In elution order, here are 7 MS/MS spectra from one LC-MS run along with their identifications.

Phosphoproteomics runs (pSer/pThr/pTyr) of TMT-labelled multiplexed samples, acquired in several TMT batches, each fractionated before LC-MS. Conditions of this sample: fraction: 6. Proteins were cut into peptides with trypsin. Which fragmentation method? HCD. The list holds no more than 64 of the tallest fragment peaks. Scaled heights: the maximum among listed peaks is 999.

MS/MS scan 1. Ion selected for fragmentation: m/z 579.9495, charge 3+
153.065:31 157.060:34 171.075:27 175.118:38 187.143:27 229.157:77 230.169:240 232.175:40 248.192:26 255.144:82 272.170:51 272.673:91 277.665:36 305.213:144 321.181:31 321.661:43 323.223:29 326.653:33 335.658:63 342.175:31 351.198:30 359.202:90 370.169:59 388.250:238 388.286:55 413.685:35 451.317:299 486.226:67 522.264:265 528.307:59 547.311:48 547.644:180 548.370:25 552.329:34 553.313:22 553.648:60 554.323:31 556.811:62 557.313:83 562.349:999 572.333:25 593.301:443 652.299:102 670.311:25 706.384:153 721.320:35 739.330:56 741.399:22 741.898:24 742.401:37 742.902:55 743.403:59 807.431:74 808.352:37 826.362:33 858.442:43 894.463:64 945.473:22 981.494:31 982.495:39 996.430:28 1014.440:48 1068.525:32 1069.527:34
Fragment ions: 175.118 y1, 272.170 y2, 359.202 y3, 522.264 y4, 593.301 y5, 706.384 y6, 807.431 y7, 894.463 y8, 981.494 y9, 1068.525 y10, 486.226 b1, 670.311 b3, 255.144 y2-17, 342.175 y3-17, 572.333 b3-98, 652.299 b3-18, 739.330 b4-18, 826.362 b5-18, 1014.440 b7-18, 305.213 tag ion, 982.495 y9 isotope, 1069.527 y10 isotope
Hits:
1) [TMTpro]-T[Phospho]PSSSSTLAYSPR: 0.99
Modified residues: a TMTpro tag on the N-terminus and phosphorylation on T1
Order taken from the database: P2-S3

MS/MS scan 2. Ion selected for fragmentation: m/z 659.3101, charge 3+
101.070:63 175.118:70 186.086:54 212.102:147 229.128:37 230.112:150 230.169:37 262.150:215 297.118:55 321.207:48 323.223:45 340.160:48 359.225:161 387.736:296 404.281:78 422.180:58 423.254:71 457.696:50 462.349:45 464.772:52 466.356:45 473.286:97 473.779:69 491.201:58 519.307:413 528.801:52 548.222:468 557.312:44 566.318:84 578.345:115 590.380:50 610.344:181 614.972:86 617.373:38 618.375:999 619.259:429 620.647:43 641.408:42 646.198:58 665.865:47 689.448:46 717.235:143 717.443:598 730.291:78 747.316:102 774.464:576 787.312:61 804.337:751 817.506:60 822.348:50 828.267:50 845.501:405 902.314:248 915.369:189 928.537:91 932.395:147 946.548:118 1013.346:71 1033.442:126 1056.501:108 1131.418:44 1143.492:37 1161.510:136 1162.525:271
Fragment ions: 175.118 y1, 262.150 y2, 422.180 y3, 646.198 y5, 717.235 y6, 902.314 y8, 1131.418 y10, 404.281 b1, 519.307 b2, 618.375 b3, 717.443 b4, 774.464 b5, 845.501 b6, 946.548 b7, 491.201 y4-98, 548.222 y5-98, 619.259 y6-98, 747.316 y7-98, 828.267 y7-17, 804.337 y8-98, 932.395 y9-98, 1013.346 y9-17, 1033.442 y10-98, 1161.510 y12-98, 928.537 b7-18, 590.380 a3, 689.448 a4, 817.506 a6, 186.086 int QG, 212.102 int TQ-18, 230.112 int TQ, 101.070 imm(Q)
Hits:
1) [TMTpro]-VDVVGATQGQAGS[Phospho]C[Carbamidomethyl]SR: 0.98
Modified residues: a TMTpro tag on the N-terminus, phosphorylation on S13 and carbamidomethylation on C14
Order taken from the database: G9-Q10, G12-S13

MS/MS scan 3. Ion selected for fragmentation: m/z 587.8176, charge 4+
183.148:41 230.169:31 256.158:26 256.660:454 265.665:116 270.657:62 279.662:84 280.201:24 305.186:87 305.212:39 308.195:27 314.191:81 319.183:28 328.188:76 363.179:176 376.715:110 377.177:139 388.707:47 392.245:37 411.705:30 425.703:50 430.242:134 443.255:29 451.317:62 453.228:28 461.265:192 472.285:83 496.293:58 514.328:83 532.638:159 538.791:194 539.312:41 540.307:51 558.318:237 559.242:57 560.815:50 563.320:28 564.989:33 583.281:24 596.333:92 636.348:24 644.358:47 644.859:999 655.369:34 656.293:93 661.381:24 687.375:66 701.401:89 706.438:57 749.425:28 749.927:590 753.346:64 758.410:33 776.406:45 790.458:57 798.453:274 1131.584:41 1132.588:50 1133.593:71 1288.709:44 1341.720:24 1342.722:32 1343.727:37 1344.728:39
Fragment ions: 451.317 y1, 706.438 y4, 496.293 y6^2, 560.815 y7^2, 596.333 y8^2, 1288.709 y9, 644.859 y9^2, 430.242 y9^3, 701.401 y10^2, 749.927 y11^2, 798.453 y12^2, 532.638 y12^3, 564.989 y13^3, 392.245 b1, 559.242 b2, 656.293 b3, 753.346 b4, 636.348 y9-17^2, 461.265 b2-98, 558.318 b3-98, 655.369 b4-98, 563.320 prec-98^4, 308.195 int PPL, 583.281 int PAEER, 305.212 tag ion
Hits:
1) [TMTpro]-SS[Phospho]PPPPLPAEERPGTK[TMTpro]: 0.98
Modified residues: a TMTpro tag on the N-terminus, phosphorylation on S2 and a TMTpro tag on K16
Order taken from the database: E11-R12, P13-T15

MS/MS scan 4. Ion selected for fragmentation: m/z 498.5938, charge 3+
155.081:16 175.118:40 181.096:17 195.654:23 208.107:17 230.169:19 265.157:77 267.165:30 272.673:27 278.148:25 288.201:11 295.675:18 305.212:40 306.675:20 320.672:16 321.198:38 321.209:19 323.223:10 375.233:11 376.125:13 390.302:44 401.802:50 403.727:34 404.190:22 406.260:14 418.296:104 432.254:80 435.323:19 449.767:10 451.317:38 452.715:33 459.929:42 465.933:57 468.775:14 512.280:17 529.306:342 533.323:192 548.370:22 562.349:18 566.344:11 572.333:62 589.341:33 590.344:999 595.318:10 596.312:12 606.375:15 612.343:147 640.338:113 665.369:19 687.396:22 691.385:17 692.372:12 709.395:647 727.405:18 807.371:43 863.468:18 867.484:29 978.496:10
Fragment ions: 175.118 y1, 288.201 y2, 375.233 y3, 432.254 y4, 529.306 y5, 265.157 y5^2, 807.371 y7, 404.190 y7^2, 452.715 y8^2, 418.296 b1, 533.323 b2, 590.344 b3, 687.396 b4, 512.280 y5-17, 612.343 y6-98, 306.675 y6-98^2, 709.395 y7-98, 403.727 y8-98^2, 863.468 y9-98, 978.496 y10-98, 572.333 b3-18, 867.484 b6-98, 390.302 a1, 562.349 a3, 465.933 prec-98^3, 155.081 int GP, 376.125 int PPT[Phospho], 305.212 tag ion
Hits:
1) [TMTpro]-IDGPPT[Phospho]PGSLR: 0.99
Modified residues: a TMTpro tag on the N-terminus and phosphorylation on T6
Order taken from the database: P5-T6

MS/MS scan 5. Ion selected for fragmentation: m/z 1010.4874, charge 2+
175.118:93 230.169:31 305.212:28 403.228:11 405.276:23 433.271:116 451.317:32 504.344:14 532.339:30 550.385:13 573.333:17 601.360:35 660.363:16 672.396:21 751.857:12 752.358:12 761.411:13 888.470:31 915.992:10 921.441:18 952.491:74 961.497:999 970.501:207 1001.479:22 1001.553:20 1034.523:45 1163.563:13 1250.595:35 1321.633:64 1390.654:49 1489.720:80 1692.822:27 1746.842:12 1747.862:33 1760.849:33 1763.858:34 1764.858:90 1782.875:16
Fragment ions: 175.118 y1, 403.228 y3, 573.333 y5, 660.363 y6, 761.411 y7, 921.441 y8, 1034.523 y9, 1163.563 y10, 1250.595 y11, 1321.633 y12, 433.271 b1, 532.339 b2, 1390.654 y13-98, 1489.720 y14-98, 601.360 b3-98, 672.396 b4-98, 752.358 b4-18, 888.470 b6-98, 1001.553 b7-98, 1747.862 b14-98, 405.276 a1, 504.344 a2, 961.497 prec-98^2, 1001.479 prec-18^2, 305.212 tag ion
Hits:
1) [TMTpro]-QVS[Phospho]ASELC[Carbamidomethyl]TSGILDR: 0.99
Modified residues: a TMTpro tag on the N-terminus, phosphorylation on S3 and carbamidomethylation on C8
Order taken from the database: G11-I12, L13-D14

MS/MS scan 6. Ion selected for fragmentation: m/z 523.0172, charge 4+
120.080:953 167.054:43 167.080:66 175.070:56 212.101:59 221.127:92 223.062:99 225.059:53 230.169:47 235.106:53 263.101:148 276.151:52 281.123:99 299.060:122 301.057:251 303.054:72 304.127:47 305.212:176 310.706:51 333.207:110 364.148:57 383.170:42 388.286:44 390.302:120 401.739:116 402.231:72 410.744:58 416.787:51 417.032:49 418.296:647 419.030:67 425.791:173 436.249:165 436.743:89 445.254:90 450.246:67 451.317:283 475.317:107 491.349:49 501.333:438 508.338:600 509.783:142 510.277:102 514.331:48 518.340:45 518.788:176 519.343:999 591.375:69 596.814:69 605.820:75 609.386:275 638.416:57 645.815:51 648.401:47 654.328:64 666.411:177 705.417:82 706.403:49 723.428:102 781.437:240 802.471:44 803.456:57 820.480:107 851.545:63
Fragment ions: 451.317 y1, 508.338 y2, 609.386 y3, 723.428 y4, 820.480 y5, 410.744 y5^2, 418.296 b1, 519.343 b2, 666.411 b3, 781.437 b4, 591.375 y3-18, 705.417 y4-18, 706.403 y4-17, 802.471 y5-18, 803.456 y5-17, 401.739 y5-18^2, 402.231 y5-17^2, 445.254 y6-98^2, 518.788 y7-98^2, 605.820 y9-98^2, 501.333 b2-18, 648.401 b3-18, 390.302 a1, 491.349 a2, 638.416 a3, 175.070 int SS, 212.101 int PN, 235.106 int SF, 263.101 int FD, 364.148 int TFD, 120.080 imm(F), 305.212 tag ion
Hits:
1) [TMTpro]-LTFDSSFS[Phospho]PNTGK[TMTpro]: 0.95
Modified residues: a TMTpro tag on the N-terminus, phosphorylation on S8 and a TMTpro tag on K13
Order taken from the database: S5-S8

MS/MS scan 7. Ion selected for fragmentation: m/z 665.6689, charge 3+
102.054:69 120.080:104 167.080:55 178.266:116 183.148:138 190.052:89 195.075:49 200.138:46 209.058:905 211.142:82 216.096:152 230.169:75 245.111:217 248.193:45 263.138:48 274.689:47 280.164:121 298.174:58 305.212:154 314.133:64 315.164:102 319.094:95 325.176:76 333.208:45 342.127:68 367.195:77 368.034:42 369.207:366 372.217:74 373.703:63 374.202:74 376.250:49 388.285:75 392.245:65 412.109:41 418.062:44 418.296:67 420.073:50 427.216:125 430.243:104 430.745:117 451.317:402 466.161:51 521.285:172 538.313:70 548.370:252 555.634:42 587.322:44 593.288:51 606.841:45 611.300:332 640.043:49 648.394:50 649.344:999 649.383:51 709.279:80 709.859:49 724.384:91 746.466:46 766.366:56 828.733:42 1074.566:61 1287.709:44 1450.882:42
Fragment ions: 245.111 y2, 412.109 y3, 709.279 y6, 392.245 b1, 521.285 b2, 649.344 b3, 1074.566 b7, 314.133 y3-98, 427.216 y4-98, 611.300 y6-98, 724.384 y7-98, 280.164 int PLS-18, 298.174 int PLS, 315.164 int SQV, 102.054 imm(E), 305.212 tag ion
Hits:
1) [TMTpro]-SEQPLSQVLPSLS[Phospho]PE: 0.98
Modified residues: a TMTpro tag on the N-terminus and phosphorylation on S13
Order taken from the database: P4-Q7, V8-L9, P10-L12, P14-E15